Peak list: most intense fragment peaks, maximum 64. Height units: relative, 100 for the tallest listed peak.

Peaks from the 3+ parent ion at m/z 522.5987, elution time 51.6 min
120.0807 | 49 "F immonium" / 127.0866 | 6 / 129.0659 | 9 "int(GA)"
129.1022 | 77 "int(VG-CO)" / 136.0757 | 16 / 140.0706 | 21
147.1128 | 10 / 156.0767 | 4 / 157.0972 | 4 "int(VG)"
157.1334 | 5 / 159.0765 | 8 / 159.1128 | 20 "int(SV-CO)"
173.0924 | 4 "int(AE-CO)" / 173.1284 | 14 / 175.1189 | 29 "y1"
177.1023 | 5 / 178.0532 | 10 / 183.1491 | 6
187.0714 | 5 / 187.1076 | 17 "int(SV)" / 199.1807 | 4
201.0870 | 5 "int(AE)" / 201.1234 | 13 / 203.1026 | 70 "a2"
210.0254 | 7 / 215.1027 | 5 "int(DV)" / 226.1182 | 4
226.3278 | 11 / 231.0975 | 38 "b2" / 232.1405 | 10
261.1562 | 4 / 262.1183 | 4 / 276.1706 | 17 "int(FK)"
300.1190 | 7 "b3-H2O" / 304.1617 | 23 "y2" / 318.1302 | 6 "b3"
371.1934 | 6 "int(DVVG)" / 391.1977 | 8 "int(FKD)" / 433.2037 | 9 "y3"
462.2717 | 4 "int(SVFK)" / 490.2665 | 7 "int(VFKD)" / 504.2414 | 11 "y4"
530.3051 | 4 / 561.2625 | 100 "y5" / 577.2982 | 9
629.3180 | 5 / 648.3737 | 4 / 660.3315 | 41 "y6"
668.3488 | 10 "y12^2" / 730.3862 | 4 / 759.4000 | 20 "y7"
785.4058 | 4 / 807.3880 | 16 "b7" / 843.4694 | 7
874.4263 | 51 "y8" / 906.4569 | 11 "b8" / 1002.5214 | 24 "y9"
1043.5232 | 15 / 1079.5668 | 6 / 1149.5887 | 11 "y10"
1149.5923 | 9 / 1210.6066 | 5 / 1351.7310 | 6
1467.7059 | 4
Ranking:
1) TESVFKDVVGAEER	99%
PTMs: none; Formula: C67H108N18O25; Mass error: +0.6 ppm; Explained intensity: 74%; Bond coverage: 12 of 13; Protein's organism: Rattus norvegicus; Observed mass: 1564.774 Da

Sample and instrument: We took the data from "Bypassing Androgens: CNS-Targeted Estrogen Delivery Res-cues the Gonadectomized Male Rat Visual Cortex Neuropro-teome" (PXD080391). Species sampled: Rattus norvegicus. The study asks how androgen deprivation by orchiectomy changes the visual cortex proteome of male Brown Norway rats. It also tests whether brain-targeted estradiol delivery from DHED prodrug eye drops reverses these changes. The discovery comparison is intact (naive) versus orchiectomized rats, n=5 each; a second set compares orchiectomized rats given DHED or vehicle eye drops for 21 days. Recorded for this sample: strain: Brown Norway; material: visual cortex. The protein sample was treated with trypsin for digestion. Instrument for these spectra: Orbitrap Exploris 480.